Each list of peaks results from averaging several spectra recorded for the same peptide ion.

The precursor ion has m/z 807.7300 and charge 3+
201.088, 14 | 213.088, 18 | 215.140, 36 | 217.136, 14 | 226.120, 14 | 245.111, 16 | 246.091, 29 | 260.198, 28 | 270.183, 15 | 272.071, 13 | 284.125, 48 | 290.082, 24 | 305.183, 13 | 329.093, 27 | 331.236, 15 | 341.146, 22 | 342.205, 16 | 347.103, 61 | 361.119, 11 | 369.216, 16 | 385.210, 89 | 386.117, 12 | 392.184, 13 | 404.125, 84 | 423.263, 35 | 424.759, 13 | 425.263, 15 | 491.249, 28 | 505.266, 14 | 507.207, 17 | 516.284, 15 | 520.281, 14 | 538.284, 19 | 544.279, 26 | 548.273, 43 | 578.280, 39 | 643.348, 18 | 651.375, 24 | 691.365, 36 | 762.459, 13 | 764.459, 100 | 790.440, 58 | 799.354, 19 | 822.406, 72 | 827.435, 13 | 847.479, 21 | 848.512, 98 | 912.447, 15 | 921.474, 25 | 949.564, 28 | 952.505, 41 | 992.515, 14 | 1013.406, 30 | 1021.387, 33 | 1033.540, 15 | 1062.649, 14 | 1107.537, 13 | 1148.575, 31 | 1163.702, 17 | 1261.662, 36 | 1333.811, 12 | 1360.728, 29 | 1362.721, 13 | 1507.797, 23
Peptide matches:
1. DM(co2)GGLPDALFVIDADHEHIAIK, 0.90
Molecular formula: C107H165N27O35S | Monoisotopic mass: 2420.1682 Da | Protein's organism: Escherichia coli | Order not fixed by the main ion series: D1-L5, P6-L9, A14-D15, H16-I19, I21-K22
Labelled peaks: {"y_2": 260.198, "y_3": 331.236, "y_7": 847.479, "y_17++": 952.505, "y_9": 1033.540, "y_10": 1148.575, "y_11": 1261.662, "y_12": 1360.728, "y_13": 1507.797}

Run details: The sample material stems from Escherichia coli. Frag. method: HCD.